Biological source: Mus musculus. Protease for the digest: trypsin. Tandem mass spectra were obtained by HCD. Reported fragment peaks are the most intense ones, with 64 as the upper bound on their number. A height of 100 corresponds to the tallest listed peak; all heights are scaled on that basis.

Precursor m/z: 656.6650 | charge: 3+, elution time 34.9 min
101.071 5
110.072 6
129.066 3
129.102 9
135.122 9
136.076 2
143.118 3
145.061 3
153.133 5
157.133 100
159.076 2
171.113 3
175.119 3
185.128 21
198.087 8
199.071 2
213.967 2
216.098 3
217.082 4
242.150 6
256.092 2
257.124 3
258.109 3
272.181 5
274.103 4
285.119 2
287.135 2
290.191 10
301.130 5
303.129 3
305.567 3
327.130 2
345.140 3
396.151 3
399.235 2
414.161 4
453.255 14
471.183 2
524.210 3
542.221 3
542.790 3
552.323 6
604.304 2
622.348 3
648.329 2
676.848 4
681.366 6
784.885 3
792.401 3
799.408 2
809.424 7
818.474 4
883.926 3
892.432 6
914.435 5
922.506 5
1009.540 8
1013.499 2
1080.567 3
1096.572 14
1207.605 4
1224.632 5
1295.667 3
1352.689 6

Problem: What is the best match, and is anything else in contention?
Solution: AIGSASEGAQSSLQEVYHK[Label:13C(6)]
Confidence: 0.99

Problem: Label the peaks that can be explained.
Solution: 101.07 immonium Q | 110.07 immonium H | 129.07 internal-GA | 135.12 y1-H2O | 136.08 immonium Y | 143.12 internal-IG-CO | 145.06 internal-GS | 153.13 y1 | 157.13 a2 | 159.08 internal-SA | 171.11 internal-IG | 185.13 b2 | 198.09 internal-QS-H2O | 199.07 internal-SE-H2O | 216.10 internal-QS | 217.08 internal-SE | 242.15 b3 | 256.09 internal-SEG-H2O | 257.12 internal-GAQ | 258.11 internal-QE | 272.18 y2-H2O | 274.10 internal-SEG | 285.12 internal-QSS-H2O | 287.14 internal-AQS | 290.19 y2 | 301.13 internal-YH | 303.13 internal-QSS | 345.14 internal-ASEG | 453.26 y3 | 552.32 y4 | 604.30 y10-NH3^2+ | 676.85 y12^2+ | 681.37 y5 | 784.89 y14^2+ | 792.40 y6-NH3 | 809.42 y6 | 892.43 y17^2+ | 922.51 y7 | 1009.54 y8 | 1096.57 y9 | 1207.61 y10-NH3 | 1224.63 y10 | 1295.67 y11 | 1352.69 y12

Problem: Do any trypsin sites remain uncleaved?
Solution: None.

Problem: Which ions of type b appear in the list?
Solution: b2 and b3.

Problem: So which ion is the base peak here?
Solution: The m/z 157.133 peak is a2, meaning the first 2 residues (AI), charge 1+, minus CO.

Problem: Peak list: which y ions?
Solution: y1, y2, y3, y4, y5, y6, y7, y8, y9, y10, y11, y12, y14 and y17.